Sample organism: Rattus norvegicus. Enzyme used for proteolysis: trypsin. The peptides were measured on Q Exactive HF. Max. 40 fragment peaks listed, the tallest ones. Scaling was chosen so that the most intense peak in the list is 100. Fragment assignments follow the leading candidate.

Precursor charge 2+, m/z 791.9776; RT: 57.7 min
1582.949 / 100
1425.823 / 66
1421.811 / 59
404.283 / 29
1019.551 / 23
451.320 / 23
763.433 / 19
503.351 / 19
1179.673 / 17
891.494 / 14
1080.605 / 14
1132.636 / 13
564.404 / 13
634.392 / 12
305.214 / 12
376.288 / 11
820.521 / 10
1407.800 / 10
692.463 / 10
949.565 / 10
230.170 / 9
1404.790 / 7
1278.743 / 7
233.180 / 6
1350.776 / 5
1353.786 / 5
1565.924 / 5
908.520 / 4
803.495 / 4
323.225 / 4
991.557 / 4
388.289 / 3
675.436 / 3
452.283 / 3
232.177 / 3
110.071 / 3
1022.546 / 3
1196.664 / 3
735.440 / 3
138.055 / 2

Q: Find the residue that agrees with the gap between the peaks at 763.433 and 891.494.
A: The gap is 128.061, which matches glutamine (Q), residue mass 128.059.

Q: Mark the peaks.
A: y1 = 451.32 | y2 = 564.40 | y3 = 692.46 | y4 = 820.52 | y5 = 949.57 | y6 = 1080.61 | y7 = 1179.67 | b1 = 404.28 | b2 = 503.35 | b3 = 634.39 | b4 = 763.43 | b5 = 891.49 | b6 = 1019.55 | b7 = 1132.64 | y3-NH3 = 675.44 | y4-NH3 = 803.50 | a1 = 376.29 | a4 = 735.44 | a6 = 991.56 | parent = 1582.95 | tag ion = 305.21

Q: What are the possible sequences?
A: (+304.21)-VVMEQQLK(+304.21) (prob. 0.99)